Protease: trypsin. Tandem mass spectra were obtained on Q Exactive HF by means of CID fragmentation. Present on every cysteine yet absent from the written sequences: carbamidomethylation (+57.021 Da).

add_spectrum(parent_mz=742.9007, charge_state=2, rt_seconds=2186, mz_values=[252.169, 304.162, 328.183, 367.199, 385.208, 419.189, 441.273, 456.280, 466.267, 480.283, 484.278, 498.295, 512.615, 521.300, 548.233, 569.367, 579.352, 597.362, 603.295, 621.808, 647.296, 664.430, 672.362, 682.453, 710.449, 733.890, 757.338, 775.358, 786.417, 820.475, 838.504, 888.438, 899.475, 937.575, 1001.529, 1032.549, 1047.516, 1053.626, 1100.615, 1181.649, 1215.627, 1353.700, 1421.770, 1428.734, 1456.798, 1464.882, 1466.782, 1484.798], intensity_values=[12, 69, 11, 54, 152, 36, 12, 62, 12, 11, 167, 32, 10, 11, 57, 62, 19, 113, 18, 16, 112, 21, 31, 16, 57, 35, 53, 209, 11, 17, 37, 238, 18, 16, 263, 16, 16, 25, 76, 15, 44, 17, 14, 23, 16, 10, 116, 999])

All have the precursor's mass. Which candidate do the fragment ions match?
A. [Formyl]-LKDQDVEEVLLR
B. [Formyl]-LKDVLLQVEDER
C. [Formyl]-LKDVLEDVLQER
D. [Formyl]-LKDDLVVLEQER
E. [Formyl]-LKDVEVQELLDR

The answer is B.

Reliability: 85%
Peaks accounted for:
252.169,b2-H2O
304.162,y2
367.199,b3-H2O
385.208,b3
419.189,y3
441.273,internal-DVLL
456.280,a4
466.267,b4-H2O
484.278,b4
548.233,y4
569.367,a5
579.352,b5-H2O
597.362,b5
647.296,y5
672.362,y11^2
682.453,a6
710.449,b6
733.890,prec-H2O^2
757.338,y6-H2O
775.358,y6
838.504,b7
888.438,y7
937.575,b8
1001.529,y8
1181.649,b10
1215.627,y10
1484.798,prec